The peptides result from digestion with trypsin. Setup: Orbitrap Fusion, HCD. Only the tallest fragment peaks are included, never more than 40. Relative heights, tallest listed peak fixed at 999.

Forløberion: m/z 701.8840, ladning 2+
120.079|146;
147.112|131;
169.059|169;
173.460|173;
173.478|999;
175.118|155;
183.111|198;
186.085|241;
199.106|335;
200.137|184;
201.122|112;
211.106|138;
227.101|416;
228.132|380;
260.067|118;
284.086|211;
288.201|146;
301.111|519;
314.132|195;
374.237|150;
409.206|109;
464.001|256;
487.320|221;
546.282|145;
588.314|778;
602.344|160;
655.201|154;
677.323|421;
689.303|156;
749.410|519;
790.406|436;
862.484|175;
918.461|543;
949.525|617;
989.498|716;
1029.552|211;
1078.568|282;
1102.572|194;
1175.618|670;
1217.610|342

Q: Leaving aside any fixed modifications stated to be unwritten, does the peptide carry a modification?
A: No reportable modification.

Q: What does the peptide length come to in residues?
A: Residues: 12.

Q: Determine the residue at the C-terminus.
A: Lysine (K).

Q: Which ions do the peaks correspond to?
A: 147.112 y1 | 374.237 y3 | 487.320 y4 | 602.344 y5 | 749.410 y6 | 949.525 y8 | 1078.568 y9 | 1175.618 y10 | 588.314 y10^2+ | 228.132 b2 | 211.106 b2-NH3 | 200.137 a2 | 314.132 internal PES | 689.303 internal PESIFD | 120.079 immonium F

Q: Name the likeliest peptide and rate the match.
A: INPESIFDIQVK
P(correct): 99%
Likely interfering peptide: GQDLAQIMEEIR/2 at m/z 701.85, with 175.118 y1 | 186.085 b2 | 288.201 y2 | 301.111 b3 | 546.282 y4 | 677.323 y5 | 790.406 y6 | 918.461 y7 | 989.498 y8 | 1217.610 y10